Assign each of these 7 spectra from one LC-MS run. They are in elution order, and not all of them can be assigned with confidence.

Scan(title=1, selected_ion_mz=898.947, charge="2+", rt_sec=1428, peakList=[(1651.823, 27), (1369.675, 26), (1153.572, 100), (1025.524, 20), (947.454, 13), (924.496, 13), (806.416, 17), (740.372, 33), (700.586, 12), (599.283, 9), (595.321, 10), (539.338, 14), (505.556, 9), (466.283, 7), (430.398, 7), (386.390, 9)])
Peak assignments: 466.283 -> y3 | 595.321 -> y4 | 806.416 -> y6-NH3 | 924.496 -> y7 | 1025.524 -> y8 | 1153.572 -> y10
Candidate: ELQC[+57.0215]IGATTLDEYRK
ID confidence: 0.45
Other possibilities: ELQC[+57.0215]IGATTIDEYRK (confidence 0.45)
Measured neutral mass: 1795.879 Da

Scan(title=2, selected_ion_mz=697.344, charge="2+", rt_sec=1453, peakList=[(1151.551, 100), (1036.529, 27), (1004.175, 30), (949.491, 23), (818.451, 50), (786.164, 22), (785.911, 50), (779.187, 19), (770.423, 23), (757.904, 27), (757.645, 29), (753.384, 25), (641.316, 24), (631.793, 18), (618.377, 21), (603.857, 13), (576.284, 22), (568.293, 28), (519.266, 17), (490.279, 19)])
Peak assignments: 490.279 -> y4 | 576.284 -> y10++ | 618.377 -> y5 | 631.793 -> y11-H2O++ | 818.451 -> y7 | 949.491 -> y8 | 1036.529 -> y9 | 1151.551 -> y10
Candidate: LEDSMAEKMLAR
ID confidence: 0.99
Measured neutral mass: 1392.673 Da

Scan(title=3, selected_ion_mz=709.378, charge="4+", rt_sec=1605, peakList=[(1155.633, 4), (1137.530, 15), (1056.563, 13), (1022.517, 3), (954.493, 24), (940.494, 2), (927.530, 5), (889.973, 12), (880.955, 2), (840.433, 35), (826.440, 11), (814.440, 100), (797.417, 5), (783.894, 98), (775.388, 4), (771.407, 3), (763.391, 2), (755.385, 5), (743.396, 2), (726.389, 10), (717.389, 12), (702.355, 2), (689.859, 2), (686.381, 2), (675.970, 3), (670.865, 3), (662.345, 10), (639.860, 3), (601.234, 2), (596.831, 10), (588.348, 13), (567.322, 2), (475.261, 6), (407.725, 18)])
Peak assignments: 407.725 -> y7++ | 475.261 -> y4 | 567.322 -> int(PEIAR) | 588.348 -> y5 | 596.831 -> b11++ | 662.345 -> b12++ | 717.389 -> y6 | 726.389 -> b13++ | 775.388 -> b14-NH3++ | 783.894 -> b14++ | 797.417 -> y7-NH3 | 814.440 -> y7 | 840.433 -> b15++ | 880.955 -> b16-H2O++ | 889.973 -> b16++ | 927.530 -> y8 | 954.493 -> b17++ | 1056.563 -> y9 | 1155.633 -> y10
Candidate: GIMKPRPVSPEMQDIVELPEIARTQ
ID confidence: 0.90
Measured neutral mass: 2833.483 Da

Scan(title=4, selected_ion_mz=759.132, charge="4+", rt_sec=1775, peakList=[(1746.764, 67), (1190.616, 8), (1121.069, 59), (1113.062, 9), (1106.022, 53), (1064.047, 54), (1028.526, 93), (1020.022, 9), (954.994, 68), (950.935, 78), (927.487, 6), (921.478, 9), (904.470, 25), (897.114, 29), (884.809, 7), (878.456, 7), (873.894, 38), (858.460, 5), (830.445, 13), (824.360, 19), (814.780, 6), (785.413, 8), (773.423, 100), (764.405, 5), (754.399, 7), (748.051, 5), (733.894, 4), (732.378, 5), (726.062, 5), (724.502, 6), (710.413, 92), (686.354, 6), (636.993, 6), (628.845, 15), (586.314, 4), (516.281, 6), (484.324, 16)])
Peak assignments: 636.993 -> y16+++ | 773.423 -> y13++ | 785.413 -> y20+++ | 878.456 -> y7 | 897.114 -> y23+++ | 904.470 -> y15++ | 954.994 -> y16++ | 1020.022 -> y17-NH3++ | 1028.526 -> y17++ | 1064.047 -> y18++ | 1121.069 -> y19++
Candidate: ATTAGYDLNAFTFDPIKESIVSREMTR
ID confidence: 0.90
Measured neutral mass: 3032.499 Da

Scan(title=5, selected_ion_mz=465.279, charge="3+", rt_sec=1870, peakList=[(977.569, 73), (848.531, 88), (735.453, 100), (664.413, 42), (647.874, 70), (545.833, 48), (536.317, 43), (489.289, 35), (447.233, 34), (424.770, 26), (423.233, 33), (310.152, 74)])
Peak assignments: 310.152 -> y3 | 423.233 -> y4 | 424.770 -> y8++ | 489.289 -> y9++ | 536.317 -> y5 | 545.833 -> y10++ | 647.874 -> y12++ | 664.413 -> y6 | 735.453 -> y7 | 848.531 -> y8 | 977.569 -> y9
Candidate: VGFLEIAKLIGPH
ID confidence: 0.99
Measured neutral mass: 1392.815 Da

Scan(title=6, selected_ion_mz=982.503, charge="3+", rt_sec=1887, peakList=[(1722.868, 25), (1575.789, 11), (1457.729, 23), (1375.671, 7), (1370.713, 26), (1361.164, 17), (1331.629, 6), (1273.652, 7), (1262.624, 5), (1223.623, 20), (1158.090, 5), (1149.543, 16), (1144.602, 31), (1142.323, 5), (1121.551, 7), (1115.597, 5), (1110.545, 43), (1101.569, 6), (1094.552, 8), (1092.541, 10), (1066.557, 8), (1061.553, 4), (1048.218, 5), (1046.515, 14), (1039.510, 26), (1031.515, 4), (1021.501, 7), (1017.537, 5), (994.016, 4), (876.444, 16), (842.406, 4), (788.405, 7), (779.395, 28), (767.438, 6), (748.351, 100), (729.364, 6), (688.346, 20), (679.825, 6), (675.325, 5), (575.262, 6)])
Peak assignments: 679.825 -> b12-NH3++ | 688.346 -> b12++ | 729.364 -> y13++ | 748.351 -> y7 | 779.395 -> b14-H2O++ | 788.405 -> b14++ | 876.444 -> y8 | 1021.501 -> y9-H2O | 1039.510 -> y9 | 1092.541 -> y10-H2O | 1110.545 -> y10 | 1144.602 -> b10 | 1223.623 -> y11 | 1331.629 -> y23++ | 1370.713 -> y12 | 1375.671 -> b12 | 1457.729 -> y13 | 1575.789 -> b14 | 1722.868 -> b15
Candidate: IIGFDNTRQVQCISFIAYKPPSFTEA
ID confidence: 0.90
Measured neutral mass: 2944.487 Da

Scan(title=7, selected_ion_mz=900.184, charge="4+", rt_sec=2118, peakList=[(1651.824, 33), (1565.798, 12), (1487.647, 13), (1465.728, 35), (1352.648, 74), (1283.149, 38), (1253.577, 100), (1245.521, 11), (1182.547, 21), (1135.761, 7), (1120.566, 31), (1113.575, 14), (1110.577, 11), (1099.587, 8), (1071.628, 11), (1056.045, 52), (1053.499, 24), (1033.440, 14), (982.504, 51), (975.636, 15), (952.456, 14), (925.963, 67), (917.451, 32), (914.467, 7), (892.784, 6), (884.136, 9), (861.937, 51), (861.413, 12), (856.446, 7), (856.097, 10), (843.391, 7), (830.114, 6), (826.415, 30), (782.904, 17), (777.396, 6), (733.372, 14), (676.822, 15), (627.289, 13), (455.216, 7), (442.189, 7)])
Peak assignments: 442.189 -> b5-H2O | 455.216 -> int(PDLE) | 627.289 -> y10++ | 676.822 -> y11++ | 733.372 -> y12++ | 782.904 -> y13++ | 826.415 -> y14++ | 843.391 -> b10-H2O | 861.937 -> y15++ | 917.451 -> y16-NH3++ | 925.963 -> y16++ | 952.456 -> y7 | 982.504 -> y17++ | 1033.440 -> b12 | 1053.499 -> y8 | 1056.045 -> y18++ | 1120.566 -> y19++ | 1182.547 -> y9 | 1245.521 -> b14 | 1253.577 -> y10 | 1283.149 -> y22++ | 1352.648 -> y11 | 1465.728 -> y12 | 1487.647 -> b16 | 1651.824 -> y14
Candidate: DGSSISGSGLGDPDLEFLQASVLVAETSMHYKMR
ID confidence: 0.90
Measured neutral mass: 3596.707 Da

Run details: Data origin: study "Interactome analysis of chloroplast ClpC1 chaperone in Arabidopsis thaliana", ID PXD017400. The sample was sourced from Arabidopsis thaliana. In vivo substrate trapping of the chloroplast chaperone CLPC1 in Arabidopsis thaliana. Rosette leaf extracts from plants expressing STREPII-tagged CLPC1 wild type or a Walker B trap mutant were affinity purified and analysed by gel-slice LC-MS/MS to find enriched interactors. Conditions of this sample: material: rosette leaf, StrepTactin affinity eluate. The proteins had been digested by trypsin. Data were collected on Q Exactive.